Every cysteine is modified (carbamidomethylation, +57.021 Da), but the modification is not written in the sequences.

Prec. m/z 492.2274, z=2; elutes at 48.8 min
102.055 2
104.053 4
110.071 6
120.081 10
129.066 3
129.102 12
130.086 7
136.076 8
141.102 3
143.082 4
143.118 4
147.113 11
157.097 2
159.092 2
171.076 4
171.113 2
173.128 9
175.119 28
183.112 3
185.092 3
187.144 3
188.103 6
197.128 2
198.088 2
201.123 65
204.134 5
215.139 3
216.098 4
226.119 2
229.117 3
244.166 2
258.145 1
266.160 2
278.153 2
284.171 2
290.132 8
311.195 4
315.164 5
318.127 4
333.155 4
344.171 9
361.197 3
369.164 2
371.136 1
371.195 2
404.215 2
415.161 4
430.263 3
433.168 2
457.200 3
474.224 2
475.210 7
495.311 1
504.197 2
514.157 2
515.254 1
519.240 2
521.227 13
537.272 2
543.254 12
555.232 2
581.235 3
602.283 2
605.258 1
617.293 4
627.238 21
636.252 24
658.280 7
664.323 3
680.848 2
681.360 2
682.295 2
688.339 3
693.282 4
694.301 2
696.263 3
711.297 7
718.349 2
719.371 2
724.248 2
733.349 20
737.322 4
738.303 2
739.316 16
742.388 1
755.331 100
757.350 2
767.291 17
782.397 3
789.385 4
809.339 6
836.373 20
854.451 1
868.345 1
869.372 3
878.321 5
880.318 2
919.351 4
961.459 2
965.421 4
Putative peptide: FPGYDAEGK
Confidence in the match: high, 90%
Alternatives: none
PTMs: none
Elemental formula: C45H62N10O15
Calculated mass: 982.4396 Da
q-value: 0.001
Observed mass: 982.440 Da
Ions assigned: 102.055 Imm-E, 120.081 Imm-F, 129.102 y1-H2O, 130.086 y1-NH3, 136.076 Imm-Y, 147.113 y1, 204.134 y2, 315.164 y3-H2O, 404.215 y4, 519.240 y5, 682.295 y6, 739.316 y7, 836.373 y8

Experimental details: Enzymatic digestion was performed using trypsin. Spectra from Orbitrap Fusion Lumos.